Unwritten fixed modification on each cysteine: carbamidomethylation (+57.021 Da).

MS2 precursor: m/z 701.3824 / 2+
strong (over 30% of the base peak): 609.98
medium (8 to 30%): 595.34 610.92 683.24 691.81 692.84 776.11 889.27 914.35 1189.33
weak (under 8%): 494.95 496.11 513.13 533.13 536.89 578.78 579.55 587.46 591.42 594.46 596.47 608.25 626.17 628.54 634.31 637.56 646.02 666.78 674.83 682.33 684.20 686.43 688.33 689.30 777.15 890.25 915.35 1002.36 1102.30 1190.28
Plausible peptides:
1. IVSNVENLGEISK (confidence 99%)
Formula: C60H104N16O22 | Precursor error: -0.6 ppm | Explained intensity: 18% | Protein's organism: Ceratopteris richardii | Measured neutral mass: 1400.750 Da | Residues the ladder does not order: I1-V2, N4-V5, E6-L8, G9-K13
Fragment annotation:
- y8, 889.27
- y11, 1189.33
- y11^2, 595.34
- y11 iso1, 1190.28
- y8 iso1, 890.25
- b5, 513.13
- y5, 533.13
- y10, 1102.30

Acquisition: Sampled organism(s): Ceratopteris richardii. Recorded for this sample: run type: fraction series; material: frond extract; extract: native extract, size exclusion chromatography. The sample was digested using trypsin. Run on Orbitrap Fusion. MS2 resolution: low (0.5 m/z tolerance).